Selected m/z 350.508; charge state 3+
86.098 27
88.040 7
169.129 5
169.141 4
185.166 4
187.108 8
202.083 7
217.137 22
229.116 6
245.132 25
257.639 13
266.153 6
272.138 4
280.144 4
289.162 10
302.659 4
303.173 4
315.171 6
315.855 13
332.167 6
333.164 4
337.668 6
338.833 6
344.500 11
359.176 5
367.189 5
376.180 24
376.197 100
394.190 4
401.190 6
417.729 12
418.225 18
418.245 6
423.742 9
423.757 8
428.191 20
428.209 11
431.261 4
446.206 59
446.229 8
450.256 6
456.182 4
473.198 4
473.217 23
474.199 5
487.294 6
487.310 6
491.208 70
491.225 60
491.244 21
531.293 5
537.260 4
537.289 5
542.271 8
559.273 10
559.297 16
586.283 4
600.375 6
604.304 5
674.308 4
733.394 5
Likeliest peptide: LMSNLDSNR
How sure: secure
Molecular formula: C41H72N14O16S
Monoisotopic mass: 1048.4971 Da
Intensity explained: 55%
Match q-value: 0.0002
Protein: Protein S100-A4 (S100A4, P26447)
Location: 58-66
Protein's organism: Homo sapiens
Stretches of unproven order: L1-M2, N8-R9
Fragment annotation: 289.16 (y2), 376.20 (y3), 491.23 (y4), 604.30 (y5), 302.66 (y5++), 245.13 (b2), 332.17 (b3), 446.21 (b4), 559.30 (b5), 674.31 (b6), 272.14 (y2-NH3), 473.22 (y4-H2O), 474.20 (y4-NH3), 586.28 (y5-H2O), 394.19 (y7-H2O++), 428.19 (b4-H2O), 542.27 (b5-NH3), 217.14 (a2), 344.50 (parent-H2O+++), 202.08 (internal SN), 86.10 (L/I immonium), 88.04 (D immonium)

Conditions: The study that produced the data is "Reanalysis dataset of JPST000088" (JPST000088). Source organism: Homo sapiens. The proteins had been digested by trypsin. The peptides were measured on TripleTOF 5600.